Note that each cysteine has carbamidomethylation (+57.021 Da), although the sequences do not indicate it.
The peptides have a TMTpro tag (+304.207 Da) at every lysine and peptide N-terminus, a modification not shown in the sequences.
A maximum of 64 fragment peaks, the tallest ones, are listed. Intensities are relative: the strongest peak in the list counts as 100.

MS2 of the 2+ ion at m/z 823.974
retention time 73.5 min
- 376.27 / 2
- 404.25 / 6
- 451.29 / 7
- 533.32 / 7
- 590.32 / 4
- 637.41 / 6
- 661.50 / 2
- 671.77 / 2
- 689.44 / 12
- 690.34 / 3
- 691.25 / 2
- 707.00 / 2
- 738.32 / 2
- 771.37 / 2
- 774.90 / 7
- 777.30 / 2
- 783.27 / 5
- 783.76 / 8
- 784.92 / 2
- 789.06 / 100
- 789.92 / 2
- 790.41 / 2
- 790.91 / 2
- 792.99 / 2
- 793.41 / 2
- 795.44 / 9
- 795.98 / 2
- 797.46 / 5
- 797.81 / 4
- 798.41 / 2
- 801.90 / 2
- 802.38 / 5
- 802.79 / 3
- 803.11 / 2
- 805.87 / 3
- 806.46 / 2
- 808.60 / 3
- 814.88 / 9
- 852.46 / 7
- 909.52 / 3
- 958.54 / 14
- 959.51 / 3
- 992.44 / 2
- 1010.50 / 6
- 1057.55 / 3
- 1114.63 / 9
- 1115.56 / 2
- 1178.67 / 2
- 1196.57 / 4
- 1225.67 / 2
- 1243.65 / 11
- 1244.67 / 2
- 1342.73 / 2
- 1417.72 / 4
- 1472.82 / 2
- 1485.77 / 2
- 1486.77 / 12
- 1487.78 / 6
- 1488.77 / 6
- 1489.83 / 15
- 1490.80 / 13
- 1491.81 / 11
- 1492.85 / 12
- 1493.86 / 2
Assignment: VEGVYGTWK (very strong)
Theoretical neutral mass: 1645.9325 Da; Explained intensity: 34%; Taxon: Streptomyces formicae; Neutral mass: 1645.933 Da
Marked peaks:
* 958.54 = y5
* 689.44 = b4
* 1243.65 = y8
* 814.88 = p-H2O²⁺
* 795.44 = y4
* 1114.63 = y7
* 533.32 = b2
* 451.29 = y1
* 852.46 = b5
* 1010.50 = b7
* 637.41 = y2
* 404.25 = b1
* 1196.57 = b8
* 590.32 = b3
* 690.34 = b4 iso1
* 909.52 = b6
* 1057.55 = y6
* 959.51 = y5 iso1
* 1178.67 = b8-H2O
* 1225.67 = y8-H2O
* 661.50 = a4
* 1244.67 = y8 iso1
* 738.32 = y3
* 376.27 = a1
* 1115.56 = y7 iso1

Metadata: The material is from Streptomyces formicae. Recorded for this sample: material: whole-cell biomass; medium: SFM agar; time: 5 days growth. The peptides result from digestion with trypsin. Spectra were recorded on Orbitrap Eclipse using CID fragmentation. MS2 resolution: low (0.5 m/z tolerance).